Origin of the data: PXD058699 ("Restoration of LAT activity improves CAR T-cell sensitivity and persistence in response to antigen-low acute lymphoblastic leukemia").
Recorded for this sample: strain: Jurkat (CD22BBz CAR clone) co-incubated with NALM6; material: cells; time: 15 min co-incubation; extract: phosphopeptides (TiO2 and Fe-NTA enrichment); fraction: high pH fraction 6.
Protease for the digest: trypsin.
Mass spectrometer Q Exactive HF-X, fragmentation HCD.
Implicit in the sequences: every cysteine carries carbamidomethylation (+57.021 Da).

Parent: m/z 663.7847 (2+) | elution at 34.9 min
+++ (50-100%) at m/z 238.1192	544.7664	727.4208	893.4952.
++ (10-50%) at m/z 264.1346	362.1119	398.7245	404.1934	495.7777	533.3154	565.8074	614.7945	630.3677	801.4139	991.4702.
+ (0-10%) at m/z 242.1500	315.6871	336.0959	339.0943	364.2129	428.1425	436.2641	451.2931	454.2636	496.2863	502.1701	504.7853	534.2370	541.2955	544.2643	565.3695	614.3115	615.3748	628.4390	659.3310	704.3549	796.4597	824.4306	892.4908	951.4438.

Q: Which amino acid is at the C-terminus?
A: It is arginine (R).

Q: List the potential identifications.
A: S(+79.97)APPS(+79.97)PPPPGTR(+6.02)
Estimated confidence: 99%

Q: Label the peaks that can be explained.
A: 436.2641 y4, 533.3154 y5, 630.3677 y6, 315.6871 y6^2, 727.4208 y7, 364.2129 y7^2, 991.4702 y9, 544.7664 y10^2, 336.0959 b3, 398.7245 y8-H3PO4^2, 893.4952 y9-H3PO4, 495.7777 y10-H3PO4^2, 238.1192 b3-H3PO4, 502.1701 b5-H3PO4, 614.7945 prec-H3PO4^2, 362.1119 internal PPS(+79.97)

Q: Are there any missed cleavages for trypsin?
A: No site was missed.

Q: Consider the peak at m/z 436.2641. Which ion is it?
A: Ion y4 is the peak at m/z 436.2641: the last 4 residues (PGTR), charge 1+.